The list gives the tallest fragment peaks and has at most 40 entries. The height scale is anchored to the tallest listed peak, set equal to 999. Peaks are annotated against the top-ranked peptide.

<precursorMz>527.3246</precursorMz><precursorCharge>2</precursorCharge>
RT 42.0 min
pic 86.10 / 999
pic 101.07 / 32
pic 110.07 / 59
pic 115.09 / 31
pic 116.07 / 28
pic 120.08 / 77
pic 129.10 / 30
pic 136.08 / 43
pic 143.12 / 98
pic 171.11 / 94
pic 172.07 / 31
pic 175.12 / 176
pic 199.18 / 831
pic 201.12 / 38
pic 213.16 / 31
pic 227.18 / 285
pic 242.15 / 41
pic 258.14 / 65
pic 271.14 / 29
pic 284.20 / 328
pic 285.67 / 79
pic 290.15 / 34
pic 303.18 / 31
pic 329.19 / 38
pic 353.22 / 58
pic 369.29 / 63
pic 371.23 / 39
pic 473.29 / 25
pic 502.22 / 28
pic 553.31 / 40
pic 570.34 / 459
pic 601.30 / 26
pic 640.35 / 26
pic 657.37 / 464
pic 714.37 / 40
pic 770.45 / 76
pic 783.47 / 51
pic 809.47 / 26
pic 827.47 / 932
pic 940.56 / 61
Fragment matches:
ion	m/z
y1 +R	175.12
y2 +Q	303.18
y4 +AV	473.29
y5 +P	570.34
y5++	285.67
y6 +S	657.37
y6++	329.19
y7 +L	770.45
y8 +G	827.47
y9 +L	940.56
b2 +LL	227.18
b3 +G	284.20
y5-NH3	553.31
y6-NH3	640.35
y8-H2O	809.47
a2	199.18
int LG-CO	143.12
int LG	171.11
int LS	201.12
int GLS	258.14
int LGLS	371.23
L/I immonium	86.10
Q immonium	101.07
Interpretation: LLGLSPAVQR [99%]
Bonds covered: 8 of 9
Protein match: Chromosome partitioning protein parB (parB, Q0RAP2)
Protein's organism: Frankia alni
Measured neutral mass: 1052.635 Da
Further peaks fit a co-eluting peptide: AGIVLVPDDR (2+, m/z 527.80): b3 242.15, y2 290.15, y4 502.22, y5 601.30, y6 714.37

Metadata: Species of origin: Frankia alni ACN14a. Experimental condition: strain: ACN14a. The protease used was trypsin. The instrument used was Q Exactive.